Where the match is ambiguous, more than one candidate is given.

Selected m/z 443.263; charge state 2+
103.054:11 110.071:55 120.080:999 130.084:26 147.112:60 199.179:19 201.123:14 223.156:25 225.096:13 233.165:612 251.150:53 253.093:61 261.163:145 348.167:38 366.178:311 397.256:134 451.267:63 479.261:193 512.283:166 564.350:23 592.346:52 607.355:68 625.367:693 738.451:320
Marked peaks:
mz,ion
120.080,F immonium
625.367,y_5
233.165,a_2
738.451,y_6
366.178,int(IDH)
479.261,int(LIDH)
512.283,y_4
261.163,b_2
397.256,y_3
607.355,y_5-H2O
253.093,int(DH)
147.112,y_1
110.071,H immonium
251.150,int(HI)
130.084,y_1-NH3
223.156,int(HI-CO)
225.096,int(DH-CO)
Best candidate: FLIDHIK
Est. probability: 95%
Next best: none
Molecular formula: C43H68N10O10
Calculated mass: 884.5120 Da
Matched intensity: 95%
Stretches of unproven order: H5-I6

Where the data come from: Digestion protease: trypsin.